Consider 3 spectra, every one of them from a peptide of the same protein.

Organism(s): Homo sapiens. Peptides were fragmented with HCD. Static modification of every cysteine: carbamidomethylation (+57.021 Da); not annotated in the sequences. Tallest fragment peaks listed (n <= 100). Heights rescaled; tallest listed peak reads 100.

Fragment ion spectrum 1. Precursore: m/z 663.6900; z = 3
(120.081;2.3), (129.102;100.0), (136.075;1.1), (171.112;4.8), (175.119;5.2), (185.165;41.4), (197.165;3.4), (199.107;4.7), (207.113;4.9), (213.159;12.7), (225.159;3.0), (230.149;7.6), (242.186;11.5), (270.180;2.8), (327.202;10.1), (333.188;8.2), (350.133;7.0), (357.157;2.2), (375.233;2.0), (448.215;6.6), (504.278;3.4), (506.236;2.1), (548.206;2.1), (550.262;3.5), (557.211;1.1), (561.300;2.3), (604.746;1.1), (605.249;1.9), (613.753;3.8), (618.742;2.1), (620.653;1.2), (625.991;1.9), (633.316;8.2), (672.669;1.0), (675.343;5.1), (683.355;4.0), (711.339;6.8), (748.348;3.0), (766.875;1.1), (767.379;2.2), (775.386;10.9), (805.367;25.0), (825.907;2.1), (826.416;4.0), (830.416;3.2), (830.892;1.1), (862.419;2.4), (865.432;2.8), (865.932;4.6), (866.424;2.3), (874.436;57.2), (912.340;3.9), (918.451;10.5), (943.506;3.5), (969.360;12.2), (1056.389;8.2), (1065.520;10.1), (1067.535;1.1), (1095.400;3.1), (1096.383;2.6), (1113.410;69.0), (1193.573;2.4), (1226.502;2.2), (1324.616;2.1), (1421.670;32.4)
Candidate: LKPTKPMQFLGDEETVR
Probability: 99%
Matched peaks: y15++ (874.436) | y12+ (1421.670) | y7+ (805.367) | b2+ (242.186) | y13++ (775.386) | y8+ (918.451) | y9+ (1065.520) | int. KPT (327.202) | y5+ (633.316) | y12++ (711.339) | y1+ (175.119) | y15-H2O++ isotope (865.932) | int. PTKPMQ (683.355) | y14++ isotope (826.416) | y4+ (504.278) | b2-NH3+ (225.159) | y6+ (748.348) | y15-H2O++ (865.432) | y10+ (1193.573) | immonium F (120.081) | int. PMQ (357.157) | y14++ (825.907) | y11+ (1324.616) | y3+ (375.233) | y16+++ (625.991) | y13-NH3++ (766.875)

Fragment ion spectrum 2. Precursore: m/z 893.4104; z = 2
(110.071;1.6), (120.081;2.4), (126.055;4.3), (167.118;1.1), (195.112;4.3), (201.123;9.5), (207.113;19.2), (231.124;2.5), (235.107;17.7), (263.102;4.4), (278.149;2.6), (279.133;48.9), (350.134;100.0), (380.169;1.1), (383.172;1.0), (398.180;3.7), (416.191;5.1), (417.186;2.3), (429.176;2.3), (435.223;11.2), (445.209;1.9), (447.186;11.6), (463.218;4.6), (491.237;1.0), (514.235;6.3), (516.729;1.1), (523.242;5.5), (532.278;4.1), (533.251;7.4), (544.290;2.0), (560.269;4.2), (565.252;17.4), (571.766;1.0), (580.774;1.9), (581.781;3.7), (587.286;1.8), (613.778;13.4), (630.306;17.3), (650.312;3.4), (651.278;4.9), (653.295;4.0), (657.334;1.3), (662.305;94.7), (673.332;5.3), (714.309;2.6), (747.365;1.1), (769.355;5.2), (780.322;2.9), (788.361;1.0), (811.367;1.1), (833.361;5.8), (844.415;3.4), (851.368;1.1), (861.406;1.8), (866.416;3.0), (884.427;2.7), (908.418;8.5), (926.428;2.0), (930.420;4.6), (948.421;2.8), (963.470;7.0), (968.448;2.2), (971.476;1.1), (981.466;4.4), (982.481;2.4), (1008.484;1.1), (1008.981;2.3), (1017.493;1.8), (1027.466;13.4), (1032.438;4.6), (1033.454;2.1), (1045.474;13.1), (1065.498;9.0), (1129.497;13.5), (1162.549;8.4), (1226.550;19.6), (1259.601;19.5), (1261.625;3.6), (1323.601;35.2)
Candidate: SFDIPPPPM[Oxidation]DEKHPY
Probability: 99%
Matched peaks: b3+ (350.134) | y11++ (662.305) | y2+ (279.133) | y11+ (1323.601) | y10+ (1226.550) | y11-CH4SO+ (1259.601) | a2+ (207.113) | b2+ (235.107) | y9++ (565.252) | y11-CH4SO++ (630.306) | y9+ (1129.497) | y10++ (613.778) | a4+ (435.223) | y9-CH4SO+ (1065.498) | y10-CH4SO+ (1162.549) | y9-CH4SO++ (533.251) | y5+ (673.332) | y3+ (416.191) | int. PPPPM[Oxidation]D (651.278) | b4+ (463.218) | y8+ (1032.438) | int. FD (263.102) | int. PP (195.112) | b5+ (560.269) | a5+ (532.278) | y11-H2O++ (653.295) | y10-CH4SO++ (581.781) | y3-H2O+ (398.180) | int. PPM[Oxidation]DEK (714.309) | immonium F (120.081) | y8-CH4SO+ (968.448) | y4+ (544.290) | b4-H2O+ (445.209) | p-CH4SO++ (861.406) | immonium H (110.071) | y8++ (516.729) | int. PP-CO (167.118) | y6+ (788.361)

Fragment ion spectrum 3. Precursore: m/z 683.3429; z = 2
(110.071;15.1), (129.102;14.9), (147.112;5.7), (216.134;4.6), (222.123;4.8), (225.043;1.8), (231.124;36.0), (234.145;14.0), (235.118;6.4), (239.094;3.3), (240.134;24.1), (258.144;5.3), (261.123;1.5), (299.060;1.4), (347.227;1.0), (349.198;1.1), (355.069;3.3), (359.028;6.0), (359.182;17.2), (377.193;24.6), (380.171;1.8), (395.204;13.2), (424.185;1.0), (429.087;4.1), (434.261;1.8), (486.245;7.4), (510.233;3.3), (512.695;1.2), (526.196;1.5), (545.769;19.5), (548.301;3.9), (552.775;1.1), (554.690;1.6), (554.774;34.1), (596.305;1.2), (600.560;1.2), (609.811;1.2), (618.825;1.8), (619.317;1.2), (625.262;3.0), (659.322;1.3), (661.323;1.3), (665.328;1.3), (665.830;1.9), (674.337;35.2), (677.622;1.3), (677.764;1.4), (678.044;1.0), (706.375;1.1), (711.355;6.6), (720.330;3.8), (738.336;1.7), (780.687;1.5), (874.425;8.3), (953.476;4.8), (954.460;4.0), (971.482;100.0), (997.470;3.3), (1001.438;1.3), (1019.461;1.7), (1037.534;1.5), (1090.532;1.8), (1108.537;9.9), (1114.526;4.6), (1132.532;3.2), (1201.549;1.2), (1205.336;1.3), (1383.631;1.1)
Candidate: EKHPYYNSISK
Probability: 99%
Matched peaks: y8+ (971.482) | p-H2O++ (674.337) | y9++ (554.774) | b3-H2O+ (377.193) | b2-H2O+ (240.134) | y9-H2O++ (545.769) | immonium H (110.071) | y1-H2O+ (129.102) | y2+ (234.145) | b3+ (395.204) | y9+ (1108.537) | y7+ (874.425) | y8++ (486.245) | int. HP (235.118) | y1+ (147.112) | b2+ (258.144) | y8-H2O+ (953.476) | y2-H2O+ (216.134) | b9-H2O+ (1114.526) | y8-NH3+ (954.460) | y5+ (548.301) | b8++ (510.233) | b9+ (1132.532) | int. PYYNS (625.262) | y9-H2O+ (1090.532) | y4+ (434.261) | y10++ (618.825) | b8+ (1019.461) | int. PY (261.123) | b8-H2O+ (1001.438) | b10-H2O+ (1201.549) | y10-H2O++ (609.811) | y3+ (347.227) | int. PYY (424.185)

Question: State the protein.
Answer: Phosphoglycerate mutase 2 (PGAM2, P15259).

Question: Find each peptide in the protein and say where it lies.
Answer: SFDIPPPPMDEKHPY (118-132), EKHPYYNSISK (128-138), LKPTKPMQFLGDEETVR (224-240).

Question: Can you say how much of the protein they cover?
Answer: 15% of the protein: 38 of 253 residues.